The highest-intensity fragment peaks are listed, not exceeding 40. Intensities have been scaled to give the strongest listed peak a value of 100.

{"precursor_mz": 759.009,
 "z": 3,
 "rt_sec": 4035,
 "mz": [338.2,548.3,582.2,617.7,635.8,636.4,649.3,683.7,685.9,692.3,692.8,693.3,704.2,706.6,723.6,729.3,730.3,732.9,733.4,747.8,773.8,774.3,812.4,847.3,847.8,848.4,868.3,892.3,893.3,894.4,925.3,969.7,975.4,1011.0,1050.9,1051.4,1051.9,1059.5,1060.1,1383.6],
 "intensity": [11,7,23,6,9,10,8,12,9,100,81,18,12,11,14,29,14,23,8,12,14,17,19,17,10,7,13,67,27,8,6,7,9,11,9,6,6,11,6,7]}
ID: (+304.21)-GGETYGGDDNLYFDEYR (near certain)
Calculated monoisotopic mass: 2274.0038 Da; Backbone bonds with an ion: 11 of 16; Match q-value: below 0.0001; Protein match: Zinc carboxypeptidase (KY5_1872c, A0A291Q522); Organism: Streptomyces formicae; Observed mass: 2274.005 Da; Order not shown by the fragments: G1-E3, G7-D8, D9-N10, D14-E15
Ion assignments:
338.2 y(2)
548.3 b(3)
582.2 y(4)
617.7 y(9) 2+
635.8 b(10) 2+
649.3 b(4)
692.3 b(11) 2+
704.2 y(11) 2+
729.3 y(5)
730.3 y(5) M+1
774.3 b(12) 2+
812.4 b(5)
847.3 b(13) 2+
892.3 y(6)
893.3 y(6) M+1
969.7 b(15) 2+
1050.9 b(16) 2+
1383.6 b(11)

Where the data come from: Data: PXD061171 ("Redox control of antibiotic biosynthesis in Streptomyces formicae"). The sample derives from Streptomyces formicae. Conditions of this sample: material: whole-cell biomass; medium: SFM agar; time: 5 days growth. The protease here was trypsin. MS instrument: Orbitrap Eclipse | fragmentation: CID. Fragment masses are of low resolution, good to about 0.5 m/z.